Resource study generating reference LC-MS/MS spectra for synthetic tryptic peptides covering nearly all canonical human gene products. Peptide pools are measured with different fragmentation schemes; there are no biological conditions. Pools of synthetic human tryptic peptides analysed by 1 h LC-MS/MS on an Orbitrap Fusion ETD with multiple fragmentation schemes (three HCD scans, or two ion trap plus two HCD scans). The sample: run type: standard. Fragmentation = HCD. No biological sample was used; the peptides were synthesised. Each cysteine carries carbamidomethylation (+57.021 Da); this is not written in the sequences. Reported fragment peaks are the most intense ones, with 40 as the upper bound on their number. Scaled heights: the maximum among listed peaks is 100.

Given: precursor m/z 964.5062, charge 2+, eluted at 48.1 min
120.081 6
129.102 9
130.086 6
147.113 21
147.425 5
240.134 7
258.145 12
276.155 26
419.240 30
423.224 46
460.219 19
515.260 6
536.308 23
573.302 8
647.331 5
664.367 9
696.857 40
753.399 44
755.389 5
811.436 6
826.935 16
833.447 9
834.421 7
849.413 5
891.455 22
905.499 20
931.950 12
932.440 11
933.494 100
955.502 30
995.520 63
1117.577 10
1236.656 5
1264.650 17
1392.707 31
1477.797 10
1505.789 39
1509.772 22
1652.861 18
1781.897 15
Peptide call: YVRPGGGFVPSFQLFEK
Certainty: secure
Modified residues: none | Molecular formula: C93H134N22O23 | Theoretical neutral mass: 1926.9992 Da | Backbone bonds with an ion: 10 of 16 | Observed mass: 1926.998 Da | Stretches of unproven order: Y1-V2, P4-F8, P10-S11
Peak assignments:
120.081 6 imm. F
129.102 9 y1-H2O
130.086 6 y1-NH3
147.113 21 y1
147.425 5 ?
240.134 7 ?
258.145 12 y2-H2O
276.155 26 y2
419.240 30 b3
423.224 46 y3
460.219 19 int(PSFQ)
515.260 6 int(PGGGFV)
536.308 23 y4
573.302 8 int(PSFQL)
647.331 5 ?
664.367 9 y5
696.857 40 b13^2+
753.399 44 b14^2+
755.389 5 y14^2+
811.436 6 y6
826.935 16 b15^2+
833.447 9 y15^2+
834.421 7 b8
849.413 5 ?
891.455 22 b16^2+
905.499 20 a9
931.950 12 ?
932.440 11 ?
933.494 100 b9
955.502 30 p-H2O^2+
995.520 63 y8
1117.577 10 b11
1236.656 5 a12
1264.650 17 b12
1392.707 31 b13
1477.797 10 a14
1505.789 39 b14
1509.772 22 y14
1652.861 18 b15
1781.897 15 b16